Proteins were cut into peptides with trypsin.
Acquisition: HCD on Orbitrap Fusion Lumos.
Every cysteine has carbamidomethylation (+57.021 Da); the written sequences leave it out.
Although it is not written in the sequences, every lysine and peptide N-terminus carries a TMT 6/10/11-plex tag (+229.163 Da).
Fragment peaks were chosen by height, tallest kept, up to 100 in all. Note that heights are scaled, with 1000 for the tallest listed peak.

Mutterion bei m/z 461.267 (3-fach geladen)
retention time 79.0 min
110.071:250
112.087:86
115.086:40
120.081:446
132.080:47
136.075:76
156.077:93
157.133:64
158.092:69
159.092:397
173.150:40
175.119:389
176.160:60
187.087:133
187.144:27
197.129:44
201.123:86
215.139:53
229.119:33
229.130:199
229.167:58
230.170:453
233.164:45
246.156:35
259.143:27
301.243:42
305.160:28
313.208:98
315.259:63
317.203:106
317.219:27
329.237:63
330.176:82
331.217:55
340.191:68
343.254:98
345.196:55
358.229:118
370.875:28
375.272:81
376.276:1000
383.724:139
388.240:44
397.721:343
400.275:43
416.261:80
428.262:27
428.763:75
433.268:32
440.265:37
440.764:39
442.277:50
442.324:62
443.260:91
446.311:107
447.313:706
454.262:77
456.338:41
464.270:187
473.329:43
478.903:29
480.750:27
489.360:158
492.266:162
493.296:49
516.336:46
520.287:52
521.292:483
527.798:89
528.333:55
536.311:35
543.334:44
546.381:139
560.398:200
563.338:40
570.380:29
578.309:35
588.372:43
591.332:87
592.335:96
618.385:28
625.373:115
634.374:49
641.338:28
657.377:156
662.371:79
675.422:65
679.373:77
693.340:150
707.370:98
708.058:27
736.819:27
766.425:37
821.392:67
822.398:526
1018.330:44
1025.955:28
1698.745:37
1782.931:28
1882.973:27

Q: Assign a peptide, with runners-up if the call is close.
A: {"SFGWDLAK": 0.99}

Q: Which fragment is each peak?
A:
* 376.276 = y1
* 447.313 = y2
* 560.398 = y3
* 675.422 = y4
* 317.203 = b1
* 464.270 = b2
* 521.292 = b3
* 707.370 = b4
* 822.398 = b5
* 493.296 = a3
* 679.373 = a4
* 120.081 = immonium F
* 159.092 = immonium W
* 230.170 = cleaved tag

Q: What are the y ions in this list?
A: y1, y2, y3 and y4.